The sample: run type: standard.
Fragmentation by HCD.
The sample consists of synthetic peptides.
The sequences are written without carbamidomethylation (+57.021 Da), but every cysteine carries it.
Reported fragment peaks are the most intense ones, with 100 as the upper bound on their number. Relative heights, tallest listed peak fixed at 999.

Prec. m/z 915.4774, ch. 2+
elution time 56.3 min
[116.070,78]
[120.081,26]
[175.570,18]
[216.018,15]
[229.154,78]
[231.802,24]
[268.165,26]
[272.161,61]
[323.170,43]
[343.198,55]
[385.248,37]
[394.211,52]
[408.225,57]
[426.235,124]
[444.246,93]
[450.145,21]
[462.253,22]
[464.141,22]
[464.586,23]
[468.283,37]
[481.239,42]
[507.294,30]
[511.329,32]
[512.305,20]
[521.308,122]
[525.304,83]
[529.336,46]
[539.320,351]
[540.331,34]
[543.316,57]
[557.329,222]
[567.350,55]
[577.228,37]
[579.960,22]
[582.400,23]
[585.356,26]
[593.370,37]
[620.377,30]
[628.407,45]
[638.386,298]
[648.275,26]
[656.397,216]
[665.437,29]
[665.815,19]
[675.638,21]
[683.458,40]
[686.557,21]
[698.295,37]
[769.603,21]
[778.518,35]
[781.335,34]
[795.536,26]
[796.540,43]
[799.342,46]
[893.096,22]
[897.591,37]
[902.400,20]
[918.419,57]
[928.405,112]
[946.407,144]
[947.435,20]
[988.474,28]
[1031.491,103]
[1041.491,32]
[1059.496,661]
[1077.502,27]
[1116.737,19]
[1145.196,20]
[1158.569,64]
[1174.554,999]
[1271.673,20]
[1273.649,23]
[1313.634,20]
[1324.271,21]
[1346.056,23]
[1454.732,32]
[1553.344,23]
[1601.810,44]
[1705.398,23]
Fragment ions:
y1	116.070
imm(F)	120.081
y2	229.154
b3	272.161
internal PPQ	323.170
b4	343.198
internal PPQA	394.211
b5-H2O	426.235
b5	444.246
internal PPQAS	481.239
a6	529.336
b6-H2O	539.320
b6	557.329
a7	628.407
b7-H2O	638.386
b7	656.397
y10-H2O	1059.496
y10	1077.502
y11	1174.554
b15	1454.732
b16	1601.810
Assignment: SALATLVPPQASGCTFLP (prob. 99%)
Molecular formula: C82H132N20O25S
Precursor error: +0.5 ppm
Explained intensity: 63%
Neutral mass: 1828.940 Da
Order taken from the database: S1-L3, P9-T15